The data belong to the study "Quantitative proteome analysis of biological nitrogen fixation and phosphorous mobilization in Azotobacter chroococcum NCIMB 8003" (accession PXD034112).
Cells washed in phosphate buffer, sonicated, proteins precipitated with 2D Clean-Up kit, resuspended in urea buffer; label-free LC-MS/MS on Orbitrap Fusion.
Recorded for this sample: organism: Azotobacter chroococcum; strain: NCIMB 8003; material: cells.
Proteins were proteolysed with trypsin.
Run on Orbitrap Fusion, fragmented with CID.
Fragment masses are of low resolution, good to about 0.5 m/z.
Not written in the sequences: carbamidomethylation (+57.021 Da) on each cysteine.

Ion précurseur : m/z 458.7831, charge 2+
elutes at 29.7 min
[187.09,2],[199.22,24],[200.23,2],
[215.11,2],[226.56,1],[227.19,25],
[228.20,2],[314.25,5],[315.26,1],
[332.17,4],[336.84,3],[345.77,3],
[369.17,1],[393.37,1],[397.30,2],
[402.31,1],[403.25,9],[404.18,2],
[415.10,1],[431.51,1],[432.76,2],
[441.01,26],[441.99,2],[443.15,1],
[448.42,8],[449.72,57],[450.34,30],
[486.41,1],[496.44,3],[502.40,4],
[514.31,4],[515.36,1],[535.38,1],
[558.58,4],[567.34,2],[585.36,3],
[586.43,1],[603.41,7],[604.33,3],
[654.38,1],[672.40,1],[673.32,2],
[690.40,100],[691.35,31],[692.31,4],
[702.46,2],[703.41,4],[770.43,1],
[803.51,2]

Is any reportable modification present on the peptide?
No, none.

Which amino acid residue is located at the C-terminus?
K, that is, lysine.

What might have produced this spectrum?
LLSTVAGQK, confident, 99%

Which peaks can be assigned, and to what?
332.17 y3; 403.25 y4; 502.40 y5; 603.41 y6; 690.40 y7; 345.77 y7²⁺; 227.19 b2; 514.31 b5; 496.44 b5-H2O; 199.22 a2; 449.72 prec-H2O²⁺; 404.18 y4 13C; 515.36 b5 13C; 604.33 y6 13C; 691.35 y7 13C

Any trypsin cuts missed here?
It has none.

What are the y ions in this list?
y3, y4, y5, y6 and y7.